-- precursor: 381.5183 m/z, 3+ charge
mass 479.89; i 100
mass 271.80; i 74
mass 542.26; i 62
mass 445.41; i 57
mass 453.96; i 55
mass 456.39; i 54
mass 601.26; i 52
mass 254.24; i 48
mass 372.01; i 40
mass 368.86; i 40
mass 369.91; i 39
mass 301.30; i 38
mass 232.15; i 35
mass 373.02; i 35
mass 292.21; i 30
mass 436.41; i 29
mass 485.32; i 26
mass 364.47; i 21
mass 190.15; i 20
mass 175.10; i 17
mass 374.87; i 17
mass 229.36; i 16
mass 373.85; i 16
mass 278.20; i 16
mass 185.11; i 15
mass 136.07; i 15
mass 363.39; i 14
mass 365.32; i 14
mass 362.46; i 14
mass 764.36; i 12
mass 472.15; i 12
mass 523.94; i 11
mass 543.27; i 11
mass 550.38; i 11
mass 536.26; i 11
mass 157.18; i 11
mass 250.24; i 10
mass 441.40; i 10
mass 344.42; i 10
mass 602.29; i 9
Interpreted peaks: 136.07 (immonium Y), 157.18 (y1-H2O), 175.10 (y1), 190.15 (y3++), 232.15 (y2), 254.24 (b2), 271.80 (y4++), 292.21 (b5-H2O++), 301.30 (b5++), 445.41 (y7++), 456.39 (b7++), 472.15 (b4), 542.26 (y4), 543.27 (y4 iso1), 601.26 (b5), 602.29 (b5 iso1), 764.36 (b6)
Peptide call: RPMSEYFGR (firm)
Mods: none | Elemental formula: C50H75N15O14S | Precursor mass error: -0.7 ppm | Bond coverage: 6 of 8 | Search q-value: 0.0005 | Measured neutral mass: 1141.533 Da

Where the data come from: Organisms in this study: Bathymodiolus thermophilus and Bathymodiolus azoricus. Conditions of this sample: material: gill tissue. Protein digestion was performed with trypsin. Expect fragment mass errors of up to 0.5 m/z.